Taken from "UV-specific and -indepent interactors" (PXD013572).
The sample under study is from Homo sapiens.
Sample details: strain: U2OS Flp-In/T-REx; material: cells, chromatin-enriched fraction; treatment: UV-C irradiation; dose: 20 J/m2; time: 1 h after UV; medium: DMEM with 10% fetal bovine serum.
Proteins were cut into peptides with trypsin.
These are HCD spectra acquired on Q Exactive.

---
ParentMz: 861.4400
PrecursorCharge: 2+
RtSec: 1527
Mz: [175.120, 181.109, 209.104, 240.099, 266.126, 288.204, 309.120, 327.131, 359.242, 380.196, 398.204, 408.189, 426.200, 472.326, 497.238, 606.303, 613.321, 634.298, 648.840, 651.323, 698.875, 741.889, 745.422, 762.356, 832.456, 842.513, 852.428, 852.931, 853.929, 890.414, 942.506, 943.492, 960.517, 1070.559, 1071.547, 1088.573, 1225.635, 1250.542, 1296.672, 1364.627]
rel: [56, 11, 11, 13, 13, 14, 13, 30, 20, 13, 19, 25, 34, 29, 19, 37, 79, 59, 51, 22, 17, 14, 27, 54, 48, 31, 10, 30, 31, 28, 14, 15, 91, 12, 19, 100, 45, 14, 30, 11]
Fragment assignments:
175.12  y1
181.11  int AH-CO
209.10  int AH
240.10  b2
266.13  int HQ
288.20  y2
309.12  b3-H2O
327.13  b3
359.24  y3
398.20  a4
408.19  b4-H2O
426.20  b4
472.33  y4
497.24  b5
606.30  a6
613.32  y11²⁺
634.30  b6
648.84  y12²⁺
741.89  y14²⁺
745.42  y7
762.36  b7
832.46  y8
852.43  prec-H2O²⁺
890.41  b8
942.51  y9-H2O
943.49  y9-NH3
960.52  y9
1070.56  y10-H2O
1071.55  y10-NH3
1088.57  y10
1225.64  y11
1250.54  b12
1296.67  y12
ID: [-17.0265]-QQSVAHQQSGSELALR (99%)
Precursor mass error: +9.4 ppm
Intensity explained: 87%
Source protein: Kinesin-like protein KIF20A (KIF20A, O95235)
Residues: 660-675
Protein's organism: Homo sapiens
Measured neutral mass: 1720.865 Da
Order not shown by the fragments: Q1-Q2, G10-E12